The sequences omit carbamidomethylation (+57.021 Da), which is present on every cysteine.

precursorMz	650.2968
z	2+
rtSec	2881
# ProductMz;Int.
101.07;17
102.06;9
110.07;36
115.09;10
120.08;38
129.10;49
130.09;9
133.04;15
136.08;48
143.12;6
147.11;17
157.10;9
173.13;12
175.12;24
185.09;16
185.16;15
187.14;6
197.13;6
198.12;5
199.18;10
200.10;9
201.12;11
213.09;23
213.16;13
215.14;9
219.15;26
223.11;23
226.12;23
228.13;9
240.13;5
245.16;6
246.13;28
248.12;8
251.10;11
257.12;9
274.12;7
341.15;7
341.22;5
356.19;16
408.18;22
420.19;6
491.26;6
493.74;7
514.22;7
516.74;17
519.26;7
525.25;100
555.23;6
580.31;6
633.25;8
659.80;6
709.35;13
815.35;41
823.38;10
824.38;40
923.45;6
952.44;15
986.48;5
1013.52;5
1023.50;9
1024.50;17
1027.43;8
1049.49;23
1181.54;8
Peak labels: 175.12 = y1, 580.31 = y4, 709.35 = y5, 824.38 = y6, 952.44 = y7, 1049.49 = y8, 525.25 = y8++, 251.10 = b2, 516.74 = y8-NH3++, 223.11 = a2, 341.15 = int. PQD, 633.25 = int. PQDEY, 101.07 = immonium Q, 102.06 = immonium E, 136.08 = immonium Y
Interpretation: YSPQDEYLER (secure)
Modified residues: none | Chemical formula: C57H82N14O21 | Explained intensity: 36% | Bond coverage: 6 of 9 | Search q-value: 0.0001 | Protein match: Uncharacterized protein (GL50803_0086815, A8B4V3) | Protein positions: 689-698 | Residues whose order the peaks leave open: Y1-S2, Y7-E9

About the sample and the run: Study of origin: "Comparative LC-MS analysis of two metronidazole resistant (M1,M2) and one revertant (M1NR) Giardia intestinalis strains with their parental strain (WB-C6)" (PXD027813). This one is from Giardia lamblia ATCC 50803. Sample details: material: trophozoite cells; medium: TYI-S-33; strain: WB-C6; genotype: parental, metronidazole sensitive. Peptides were generated by digestion with trypsin. These are HCD spectra acquired on Q Exactive Plus.